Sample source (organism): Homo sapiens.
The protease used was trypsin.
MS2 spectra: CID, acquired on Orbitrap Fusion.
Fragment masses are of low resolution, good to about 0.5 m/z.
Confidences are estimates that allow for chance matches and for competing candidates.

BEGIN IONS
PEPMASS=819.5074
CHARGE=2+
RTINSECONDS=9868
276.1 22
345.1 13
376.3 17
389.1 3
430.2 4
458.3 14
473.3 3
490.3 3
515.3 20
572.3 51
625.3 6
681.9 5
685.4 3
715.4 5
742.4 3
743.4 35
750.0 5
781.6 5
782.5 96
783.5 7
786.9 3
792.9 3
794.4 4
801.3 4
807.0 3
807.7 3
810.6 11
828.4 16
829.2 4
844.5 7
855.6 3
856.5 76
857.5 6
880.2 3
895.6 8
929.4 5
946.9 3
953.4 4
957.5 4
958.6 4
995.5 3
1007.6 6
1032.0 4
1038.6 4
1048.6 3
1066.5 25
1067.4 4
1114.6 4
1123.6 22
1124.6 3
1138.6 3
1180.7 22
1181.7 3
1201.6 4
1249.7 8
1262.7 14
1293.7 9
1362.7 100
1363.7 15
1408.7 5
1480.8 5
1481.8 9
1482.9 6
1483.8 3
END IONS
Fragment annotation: 782.5 -> y5; 856.5 -> b6; 572.3 -> y3; 743.4 -> b5; 1066.5 -> b8; 1123.6 -> y8; 1180.7 -> y9; 515.3 -> b3; 376.3 -> y1; 828.4 -> a6; 1262.7 -> b10; 458.3 -> b2; 345.1 -> b1; 810.6 -> parent-H2O^2; 1293.7 -> y10; 895.6 -> y6; 783.5 -> y5 M+1; 857.5 -> b6 M+1; 715.4 -> a5; 1067.4 -> b8 M+1; 430.2 -> a2; 1038.6 -> a8; 953.4 -> b7; 1048.6 -> b8-H2O; 685.4 -> y4; 1124.6 -> y8 M+1; 1181.7 -> y9 M+1
Shortlist:
  [+229.1629]-DLGPMIPLPVK[+229.1629], confident
Error: +0.7 ppm
Explained intensity: 64%
Backbone bonds with an ion: 8 of 10
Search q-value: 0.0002
Protein: Microtubule-associated protein 6 (MAP6, Q96JE9)
Taxon: Homo sapiens
Observed mass: 1637.000 Da
Stretches of unproven order: P4-M5, P9-V10